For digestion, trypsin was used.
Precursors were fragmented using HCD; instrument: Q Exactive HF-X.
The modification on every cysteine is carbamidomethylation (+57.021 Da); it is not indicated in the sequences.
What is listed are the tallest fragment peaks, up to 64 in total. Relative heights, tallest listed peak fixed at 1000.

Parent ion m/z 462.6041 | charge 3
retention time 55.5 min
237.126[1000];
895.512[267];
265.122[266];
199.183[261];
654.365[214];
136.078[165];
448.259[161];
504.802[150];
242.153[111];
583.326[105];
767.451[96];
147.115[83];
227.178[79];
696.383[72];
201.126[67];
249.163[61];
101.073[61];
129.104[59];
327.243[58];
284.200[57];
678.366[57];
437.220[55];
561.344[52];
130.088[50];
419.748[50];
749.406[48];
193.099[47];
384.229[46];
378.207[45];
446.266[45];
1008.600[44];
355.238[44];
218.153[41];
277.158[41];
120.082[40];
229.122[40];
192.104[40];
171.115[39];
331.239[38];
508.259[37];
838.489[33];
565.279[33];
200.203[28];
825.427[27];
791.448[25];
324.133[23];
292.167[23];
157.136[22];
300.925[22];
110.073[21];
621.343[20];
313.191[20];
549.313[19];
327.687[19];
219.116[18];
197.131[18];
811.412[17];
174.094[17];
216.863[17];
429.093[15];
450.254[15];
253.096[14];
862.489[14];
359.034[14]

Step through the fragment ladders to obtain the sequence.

Precursor: m/z 462.6041; charge: 3+; neutral mass: 1384.790 Da.

y series, reading in from the C-terminus, initial value water plus a proton (19.018):
y1 147.115: +128.097 = K
y2 218.153: +71.038 = A
y3 331.239: +113.086 = L/I
y4 446.266: +115.027 = D
y5 583.326: +137.060 = H
y6 654.365: +71.039 = A
y7 767.451: +113.086 = L/I
y8 838.489: +71.038 = A
y9 895.512: +57.023 = G
y10 1008.600: +113.088 = L/I
What is left from the last y ion to MH+: 377.20 = a stretch of undetermined residues

b-ion ladder, read starting at the N-terminus, from a single proton (1.007):
b2 265.122: +264.115 = a gap that fits T + Y (order open)
b3 378.207: +113.085 = L/I

Result: <gap 264.115>LLGALAHDLAK, incomplete where a mass is shown. L is written for L/I.

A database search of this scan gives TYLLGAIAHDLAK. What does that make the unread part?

264.115: TY, 264.111 by calculation
The peptide's calculated mass is 1384.771 Da.

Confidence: 99%
Fragment matches: 110.073 (immonium H), 129.104 (y1-18), 130.088 (y1-17), 136.078 (immonium Y), 147.115 (y1), 171.115 (int LG), 199.183 (int LL-28), 201.126 (y2-17), 218.153 (y2), 227.178 (int LL), 229.122 (int DL), 237.126 (a2), 242.153 (int LGA), 249.163 (int YL-28), 253.096 (int HD), 265.122 (b2), 277.158 (int YL), 284.200 (int LLG), 292.167 (y5(2+)), 313.191 (int GAIA), 324.133 (int AHD), 327.687 (y6(2+)), 331.239 (y3), 355.238 (int LLGA), 378.207 (b3), 384.229 (y7(2+)), 419.748 (y8(2+)), 437.220 (int IAHD), 446.266 (y4), 448.259 (y9(2+)), 504.802 (y10(2+)), 561.344 (y11(2+)), 583.326 (y5), 654.365 (y6), 767.451 (y7), 838.489 (y8), 895.512 (y9), 1008.600 (y10)